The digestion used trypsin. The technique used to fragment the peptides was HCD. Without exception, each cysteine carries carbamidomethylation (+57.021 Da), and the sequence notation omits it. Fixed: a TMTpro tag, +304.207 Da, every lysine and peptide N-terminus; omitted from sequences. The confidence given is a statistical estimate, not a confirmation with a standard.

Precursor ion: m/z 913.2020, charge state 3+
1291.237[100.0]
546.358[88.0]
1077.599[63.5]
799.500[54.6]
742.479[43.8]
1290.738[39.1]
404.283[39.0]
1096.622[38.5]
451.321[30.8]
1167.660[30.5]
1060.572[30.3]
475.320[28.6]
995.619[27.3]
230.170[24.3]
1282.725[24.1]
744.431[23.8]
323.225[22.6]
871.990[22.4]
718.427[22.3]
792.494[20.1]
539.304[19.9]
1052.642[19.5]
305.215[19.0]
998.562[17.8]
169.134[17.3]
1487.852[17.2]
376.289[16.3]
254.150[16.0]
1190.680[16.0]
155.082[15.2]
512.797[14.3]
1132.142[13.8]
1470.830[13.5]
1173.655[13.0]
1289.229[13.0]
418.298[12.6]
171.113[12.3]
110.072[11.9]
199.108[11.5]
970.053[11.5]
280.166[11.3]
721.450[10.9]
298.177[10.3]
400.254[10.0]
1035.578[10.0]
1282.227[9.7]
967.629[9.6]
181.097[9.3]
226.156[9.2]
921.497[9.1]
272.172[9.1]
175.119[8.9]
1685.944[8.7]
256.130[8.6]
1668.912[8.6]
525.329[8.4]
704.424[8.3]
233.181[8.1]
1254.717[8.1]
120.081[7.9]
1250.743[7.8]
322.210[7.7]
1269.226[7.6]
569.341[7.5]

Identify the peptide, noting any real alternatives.
1) VAAPVGPVGPTPTVLPMGAPVPRPR (99%)

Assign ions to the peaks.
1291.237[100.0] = n/a
546.358[88.0] = b3
1077.599[63.5] = y10
799.500[54.6] = b6
742.479[43.8] = b5
1290.738[39.1] = n/a
404.283[39.0] = b1
1096.622[38.5] = y22++
451.321[30.8] = n/a
1167.660[30.5] = y24++
1060.572[30.3] = y10-NH3
475.320[28.6] = b2
995.619[27.3] = b8
230.170[24.3] = n/a
1282.725[24.1] = n/a
744.431[23.8] = y14++
323.225[22.6] = n/a
871.990[22.4] = y17++
718.427[22.3] = n/a
792.494[20.1] = n/a
539.304[19.9] = y10++
1052.642[19.5] = b9
305.215[19.0] = whole tag
998.562[17.8] = y20++
169.134[17.3] = n/a
1487.852[17.2] = y14
376.289[16.3] = a1
254.150[16.0] = internal PVG
1190.680[16.0] = y11
155.082[15.2] = internal GP
512.797[14.3] = n/a
1132.142[13.8] = y23++
1470.830[13.5] = y14-NH3
1173.655[13.0] = y11-NH3
1289.229[13.0] = n/a
418.298[12.6] = n/a
171.113[12.3] = internal PT-CO
110.072[11.9] = n/a
199.108[11.5] = internal PT
970.053[11.5] = y19++
280.166[11.3] = internal PTV-H2O
721.450[10.9] = y6
298.177[10.3] = internal PTV
400.254[10.0] = n/a
1035.578[10.0] = n/a
1282.227[9.7] = n/a
967.629[9.6] = a8
181.097[9.3] = internal PT-H2O
226.156[9.2] = n/a
921.497[9.1] = n/a
272.172[9.1] = y2
175.119[8.9] = y1
1685.944[8.7] = y16
256.130[8.6] = internal GPT
1668.912[8.6] = y16-NH3
525.329[8.4] = y4
704.424[8.3] = y6-NH3
233.181[8.1] = n/a
1254.717[8.1] = n/a
120.081[7.9] = n/a
1250.743[7.8] = b11
322.210[7.7] = n/a
1269.226[7.6] = n/a
569.341[7.5] = n/a

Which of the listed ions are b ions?
b1, b2, b3, b5, b6, b8, b9 and b11.